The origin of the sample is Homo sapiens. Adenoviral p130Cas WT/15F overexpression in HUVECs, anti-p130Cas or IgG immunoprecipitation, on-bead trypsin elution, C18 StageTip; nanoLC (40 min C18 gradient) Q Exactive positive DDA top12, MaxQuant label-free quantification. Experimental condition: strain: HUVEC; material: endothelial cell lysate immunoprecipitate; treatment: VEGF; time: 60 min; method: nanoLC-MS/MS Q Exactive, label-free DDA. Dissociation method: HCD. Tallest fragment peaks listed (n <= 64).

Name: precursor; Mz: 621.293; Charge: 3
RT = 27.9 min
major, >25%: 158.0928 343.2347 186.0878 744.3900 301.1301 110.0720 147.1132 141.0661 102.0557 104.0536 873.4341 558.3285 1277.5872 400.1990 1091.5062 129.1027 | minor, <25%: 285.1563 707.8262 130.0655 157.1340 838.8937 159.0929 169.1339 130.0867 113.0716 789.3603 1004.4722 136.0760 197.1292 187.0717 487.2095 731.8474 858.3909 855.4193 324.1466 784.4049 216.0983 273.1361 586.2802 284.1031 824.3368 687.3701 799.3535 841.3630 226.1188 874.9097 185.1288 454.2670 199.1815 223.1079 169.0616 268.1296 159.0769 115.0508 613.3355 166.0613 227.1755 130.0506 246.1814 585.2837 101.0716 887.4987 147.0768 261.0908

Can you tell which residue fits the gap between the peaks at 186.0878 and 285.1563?
The residue mass of valine (V) is 99.0684, which matches the gap of 99.0685.

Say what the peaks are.
- 147.1132: y1 +K
- 246.1814: y2 +V
- 343.2347: y3 +P
- 558.3285: y5 +SQ
- 687.3701: y6 +E
- 744.3900: y7 +G
- 873.4341: y8 +E
- 1004.4722: y9 +M
- 1091.5062: y10 +S
- 1277.5872: y11 +W
- 707.8262: y12^2 +H
- 789.3603: y13^2 +Y
- 838.8937: y14^2 +V
- 186.0878: b2 +NA
- 285.1563: b3 +V
- 585.2837: b5 +YH
- 858.3909: b7 +WS
- 129.1027: y1-H2O
- 130.0867: y1-NH3
- 454.2670: y4-NH3
- 855.4193: y8-H2O
- 169.0616: b2-NH3
- 268.1296: b3-NH3
- 841.3630: b7-NH3
- 158.0928: a2
- 159.0769: internal EG-CO
- 169.1339: internal PV-CO
- 187.0717: internal EG
- 197.1292: internal PV
- 216.0983: internal SQ
- 226.1188: internal QP
- 261.0908: internal ME
- 273.1361: internal YH-CO
- 301.1301: internal YH
- 324.1466: internal HW
- 400.1990: internal VYH
- 487.2095: internal YHW
- 586.2802: internal VYHW
- 101.0716: imm. Q
- 102.0557: imm. E
- 104.0536: imm. M
- 110.0720: imm. H
- 136.0760: imm. Y
- 159.0929: imm. W

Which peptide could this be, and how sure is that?
NAVYHWSMEGESQPVK (very high)

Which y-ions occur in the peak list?
y1, y2, y3, y5, y6, y7, y8, y9, y10, y11, y12, y13 and y14.